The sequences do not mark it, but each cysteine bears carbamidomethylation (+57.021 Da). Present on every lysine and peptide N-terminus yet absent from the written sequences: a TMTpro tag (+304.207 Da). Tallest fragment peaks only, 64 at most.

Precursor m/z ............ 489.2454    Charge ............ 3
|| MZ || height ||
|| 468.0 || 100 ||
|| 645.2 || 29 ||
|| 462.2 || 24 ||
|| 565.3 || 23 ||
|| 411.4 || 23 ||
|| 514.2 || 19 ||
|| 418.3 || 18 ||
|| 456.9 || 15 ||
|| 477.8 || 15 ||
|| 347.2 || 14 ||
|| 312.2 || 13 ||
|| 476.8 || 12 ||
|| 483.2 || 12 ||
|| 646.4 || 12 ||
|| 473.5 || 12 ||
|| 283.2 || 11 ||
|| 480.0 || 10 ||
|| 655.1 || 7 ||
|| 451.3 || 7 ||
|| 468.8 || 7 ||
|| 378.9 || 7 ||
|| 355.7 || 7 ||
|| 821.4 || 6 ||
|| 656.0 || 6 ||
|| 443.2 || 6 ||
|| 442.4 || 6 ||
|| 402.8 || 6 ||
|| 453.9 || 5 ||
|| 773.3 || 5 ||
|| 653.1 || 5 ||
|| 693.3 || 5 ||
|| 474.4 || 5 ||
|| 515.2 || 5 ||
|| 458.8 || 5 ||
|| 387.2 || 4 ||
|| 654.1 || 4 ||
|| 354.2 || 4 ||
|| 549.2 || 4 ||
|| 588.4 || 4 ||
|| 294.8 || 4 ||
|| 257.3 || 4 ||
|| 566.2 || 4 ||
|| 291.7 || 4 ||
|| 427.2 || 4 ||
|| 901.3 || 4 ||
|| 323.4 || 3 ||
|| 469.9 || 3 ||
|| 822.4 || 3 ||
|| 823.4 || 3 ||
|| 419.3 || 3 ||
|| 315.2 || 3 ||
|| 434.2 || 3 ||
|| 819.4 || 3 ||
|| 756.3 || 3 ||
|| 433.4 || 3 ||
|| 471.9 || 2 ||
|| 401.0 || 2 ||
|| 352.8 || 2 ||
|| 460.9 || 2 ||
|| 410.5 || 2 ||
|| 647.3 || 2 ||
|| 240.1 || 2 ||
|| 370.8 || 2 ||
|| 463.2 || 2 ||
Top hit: IM[+15.9949]QQMSDHR
Assignment confidence: 99%
Mods: oxidation on M2
Calculated mass: 1464.7138 Da
Precursor error: +0.4 ppm
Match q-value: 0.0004
Measured neutral mass: 1464.714 Da
Ion assignments:
m/z 283.2: b2++
m/z 312.2: y2+
m/z 347.2: b3++
m/z 387.2: y6++
m/z 411.4: b4++
m/z 418.3: b1+
m/z 419.3: b1+ isotope
m/z 427.2: y3+
m/z 468.0: b5-H2O++
m/z 476.8: b5++
m/z 514.2: y4+
m/z 515.2: y4+ isotope
m/z 565.3: b2+
m/z 566.2: b2+ isotope
m/z 645.2: y5+
m/z 693.3: b3+
m/z 773.3: y6+
m/z 821.4: b4+
m/z 822.4: b4+ isotope
m/z 901.3: y7+

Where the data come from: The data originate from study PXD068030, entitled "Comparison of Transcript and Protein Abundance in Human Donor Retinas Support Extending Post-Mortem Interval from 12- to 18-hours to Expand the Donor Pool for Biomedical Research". Organism: Homo sapiens. The sample: material: retina (macular punch inferior to fovea); mixed in multiplex: post-mortem interval 12 h and 18 h, 7 donors; fraction: high pH fraction 20% acetonitrile. The sample was digested using trypsin. The instrument in this experiment was Orbitrap Eclipse; ions were fragmented by CID. Low-resolution MS/MS; allow 0.5 m/z on fragment masses.